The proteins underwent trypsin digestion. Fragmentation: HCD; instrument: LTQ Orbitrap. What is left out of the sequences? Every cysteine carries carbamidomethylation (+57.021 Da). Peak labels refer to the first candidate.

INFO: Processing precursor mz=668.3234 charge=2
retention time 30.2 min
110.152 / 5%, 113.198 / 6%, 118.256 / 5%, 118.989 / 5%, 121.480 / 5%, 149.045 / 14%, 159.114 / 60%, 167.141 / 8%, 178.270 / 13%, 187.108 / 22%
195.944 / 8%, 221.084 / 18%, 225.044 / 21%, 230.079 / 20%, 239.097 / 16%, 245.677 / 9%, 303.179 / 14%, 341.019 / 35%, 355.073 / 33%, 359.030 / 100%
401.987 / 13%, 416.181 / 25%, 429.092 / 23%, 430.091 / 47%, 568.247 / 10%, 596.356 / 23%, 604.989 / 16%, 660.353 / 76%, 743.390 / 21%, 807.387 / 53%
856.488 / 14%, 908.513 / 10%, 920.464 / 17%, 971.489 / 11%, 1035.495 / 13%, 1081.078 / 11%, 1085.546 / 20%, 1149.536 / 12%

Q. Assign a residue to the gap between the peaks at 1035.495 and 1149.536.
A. The observed gap, 114.041, agrees with the residue mass of asparagine (N), 114.043.

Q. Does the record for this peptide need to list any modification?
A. Yes. Reportable: oxidation on M6 and oxidation on M8.

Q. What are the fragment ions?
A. 159.114: a2 | 187.108: b2 | 303.179: y3 | 416.181: b4 | 596.356: y6-CH4SO | 660.353: y6 | 743.390: y7-CH4SO | 807.387: y7 | 920.464: y8 | 1035.495: y9 | 1085.546: y10-CH4SO | 1149.536: y10

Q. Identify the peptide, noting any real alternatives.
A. SVNDIM[Oxidation]PM[Oxidation]IGAR
Est. probability: 0.99

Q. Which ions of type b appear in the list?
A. b2 and b4.

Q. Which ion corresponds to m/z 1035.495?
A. The ion y9 gives the peak at m/z 1035.495; it corresponds to the last 9 residues (DIMPMIGAR), charge 1+.

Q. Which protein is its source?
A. PAN2-PAN3 deadenylation complex subunit PAN3 (PAN3, Q58A45), residues 741 to 752.

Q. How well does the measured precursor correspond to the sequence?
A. theoretical_mz=668.3234; error=0.0 ppm.